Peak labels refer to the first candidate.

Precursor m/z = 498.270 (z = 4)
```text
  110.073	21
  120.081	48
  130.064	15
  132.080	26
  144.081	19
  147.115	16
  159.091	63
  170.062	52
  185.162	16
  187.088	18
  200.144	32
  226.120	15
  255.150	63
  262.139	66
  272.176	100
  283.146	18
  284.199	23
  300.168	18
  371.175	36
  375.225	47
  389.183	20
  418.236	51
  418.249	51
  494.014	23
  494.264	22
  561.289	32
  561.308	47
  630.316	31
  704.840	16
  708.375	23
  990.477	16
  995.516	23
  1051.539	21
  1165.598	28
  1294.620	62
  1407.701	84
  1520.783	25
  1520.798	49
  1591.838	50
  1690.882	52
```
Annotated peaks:
272.176,a2
1407.701,y12
159.091,Imm-W
1294.620,y11
1690.882,y15
418.236,y4
1591.838,y14
1520.798,y13
630.316,y6
1165.598,y10
494.014,prec-NH3++++
284.199,int(LVA)
995.516,prec++
494.264,prec-NH3++++ isotope
110.073,Imm-H
1051.539,y9
389.183,y10+++
300.168,b2
Peptide call: WLVAILENHQRPDGSVR (prob. 99%)
PTMs: none; Molecular formula: C88H140N28O25; Theoretical neutral mass: 1989.0544 Da; Bond coverage: 9 of 16; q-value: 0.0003; Stretches of unproven order: W1-L2, H9-R11, P12-D13, G14-R17

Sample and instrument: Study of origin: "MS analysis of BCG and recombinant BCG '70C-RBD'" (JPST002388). Experimental condition: organism: Mycobacterium bovis BCG; medium: Sauton medium; extract: SDS-PAGE gel band, in-gel trypsin digest. Digested with trypsin. MS used: TripleTOF 5600.